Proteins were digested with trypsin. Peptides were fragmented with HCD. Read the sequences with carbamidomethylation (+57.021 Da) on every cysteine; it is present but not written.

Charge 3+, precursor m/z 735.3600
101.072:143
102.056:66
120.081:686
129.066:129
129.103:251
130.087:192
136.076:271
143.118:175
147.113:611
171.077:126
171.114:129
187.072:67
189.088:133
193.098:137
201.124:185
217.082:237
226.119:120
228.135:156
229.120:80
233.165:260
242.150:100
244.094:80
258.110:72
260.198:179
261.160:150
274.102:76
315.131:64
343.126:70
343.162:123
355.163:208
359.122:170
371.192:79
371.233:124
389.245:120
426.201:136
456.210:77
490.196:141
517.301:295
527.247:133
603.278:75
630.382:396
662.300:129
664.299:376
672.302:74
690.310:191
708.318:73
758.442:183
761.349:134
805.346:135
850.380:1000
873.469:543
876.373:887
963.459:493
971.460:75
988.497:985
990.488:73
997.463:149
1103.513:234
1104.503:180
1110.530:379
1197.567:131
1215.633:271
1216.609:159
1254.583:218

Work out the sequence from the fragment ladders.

The 3+ precursor ion, m/z 735.3600, has neutral mass 2203.058 Da.

y series, read from the C-terminus, beginning at water plus a proton (19.018):
y1 147.113: +128.095 = K
y2 260.198: +113.085 = L/I
y3 389.245: +129.047 = E
y4 517.301: +128.056 = Q
y5 630.382: +113.081 = L/I
y6 758.442: +128.060 = Q
y7 873.469: +115.027 = perhaps D
y8 988.497: +115.028 = D
y ion 1215.633: +227.136 = possibly A + R, or L/I + N, or Q + V
Gap from the last y ion to MH+: 988.43 = a gap, left open

Reading the b ions from the N-terminus, with a proton (1.007) as the start:
b ion 426.201: +425.194 = a gap, left open
b ion 527.247: +101.046 = T
b ion 690.310: +163.063 = Y
b ion 761.349: +71.039 = A
b ion 876.373: +115.024 = D
b ion 1103.513: +227.140 = possibly A + R, or L/I + N, or Q + V

Given the precursor mass, the b ion at 876.373 and the y ion at 1215.633 break bonds that are 113.07 apart: L/I
Given the precursor mass, the b ion at 1103.513 and the y ion at 1215.633 break bonds that are 114.07 apart: a gap, left open
Given the precursor mass, the b ion at 1103.513 and the y ion at 988.497 break bonds that are 113.06 apart: L/I

Putting the steps together: [gap 425.194]TYADL[gap 114.07]LD[gap 115.027]QLQELK. This is not a full sequence. Each L may be isoleucine.

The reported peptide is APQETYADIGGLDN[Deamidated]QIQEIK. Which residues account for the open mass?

Gap 425.194 -> APQE (425.191)
Gap 114.07 -> GG (114.043)
Gap 115.027 -> N[Deamidated] (115.027)
Calculated mass 2203.064 Da; observed 2203.058 Da.

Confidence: very likely
Annotation: 101.072 is Q immonium, 102.056 is E immonium, 129.103 is y1-H2O+, 130.087 is y1-NH3+, 136.076 is Y immonium, 143.118 is int. IG-CO, 147.113 is y1+, 171.114 is int. IG, 187.072 is int. AD, 201.124 is int. DI-CO, 226.119 is int. PQ, 228.135 is int. IGG, 229.120 is int. DI, 242.150 is int. QI, 244.094 is int. N[Deamidated]Q, 258.110 is int. QE, 260.198 is y2+, 343.162 is int. DIGG, 355.163 is int. PQE, 359.122 is int. DN[Deamidated]Q, 371.192 is int. IQE, 371.233 is y3-H2O+, 389.245 is y3+, 426.201 is b4+, 456.210 is int. PQET, 517.301 is y4+, 527.247 is b5+, 630.382 is y5+, 672.302 is b6-H2O+, 690.310 is b6+, 758.442 is y6+, 761.349 is b7+, 873.469 is y7+, 876.373 is b8+, 971.460 is b9-H2O+, 988.497 is y8+, 1103.513 is b11+, 1215.633 is y11+